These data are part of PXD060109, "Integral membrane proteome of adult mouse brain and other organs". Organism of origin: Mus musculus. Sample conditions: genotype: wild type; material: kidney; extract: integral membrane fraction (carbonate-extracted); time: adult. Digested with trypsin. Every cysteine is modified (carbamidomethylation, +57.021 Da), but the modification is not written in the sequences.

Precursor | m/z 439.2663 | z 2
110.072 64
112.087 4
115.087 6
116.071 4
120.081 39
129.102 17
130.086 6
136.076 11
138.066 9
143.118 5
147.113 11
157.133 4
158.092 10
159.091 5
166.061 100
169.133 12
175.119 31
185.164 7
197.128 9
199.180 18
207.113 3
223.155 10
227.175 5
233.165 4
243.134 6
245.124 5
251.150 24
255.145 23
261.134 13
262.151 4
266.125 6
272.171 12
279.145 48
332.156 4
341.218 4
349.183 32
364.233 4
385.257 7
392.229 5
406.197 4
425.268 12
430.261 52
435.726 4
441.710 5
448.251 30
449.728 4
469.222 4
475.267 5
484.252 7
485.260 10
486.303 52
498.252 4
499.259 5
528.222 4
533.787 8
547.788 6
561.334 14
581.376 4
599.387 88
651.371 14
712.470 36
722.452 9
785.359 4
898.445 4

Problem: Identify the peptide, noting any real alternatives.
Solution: [Formyl]-HLLTLPR
Match confidence: 0.90
Alternative assignments: none

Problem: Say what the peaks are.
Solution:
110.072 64 imm(H)
112.087 4 imm(R-NH3)
115.087 6 ?
116.071 4 ?
120.081 39 ?
129.102 17 ?
130.086 6 ?
136.076 11 ?
138.066 9 a1+
143.118 5 ?
147.113 11 ?
157.133 4 ?
158.092 10 y1-NH3+
159.091 5 ?
166.061 100 b1+
169.133 12 ?
175.119 31 y1+
185.164 7 ?
197.128 9 ?
199.180 18 LL-CO internal
207.113 3 ?
223.155 10 ?
227.175 5 LL internal
233.165 4 ?
243.134 6 ?
245.124 5 ?
251.150 24 a2+
255.145 23 y2-NH3+
261.134 13 b2-H2O+
262.151 4 ?
266.125 6 ?
272.171 12 y2+
279.145 48 b2+
332.156 4 ?
341.218 4 ?
349.183 32 ?
364.233 4 a3+
385.257 7 y3+
392.229 5 b3+
406.197 4 ?
425.268 12 ?
430.261 52 precursor-H2O++
435.726 4 ?
441.710 5 ?
448.251 30 ?
449.728 4 ?
469.222 4 ?
475.267 5 b4-H2O+
484.252 7 ?
485.260 10 ?
486.303 52 y4+
498.252 4 ?
499.259 5 ?
528.222 4 ?
533.787 8 ?
547.788 6 ?
561.334 14 ?
581.376 4 y5-H2O+
599.387 88 y5+
651.371 14 ?
712.470 36 y6+
722.452 9 ?
785.359 4 ?
898.445 4 ?

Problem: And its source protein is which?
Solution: N-acetyltransferase 8 (Nat8, Q9JIY7), residues 35 to 41.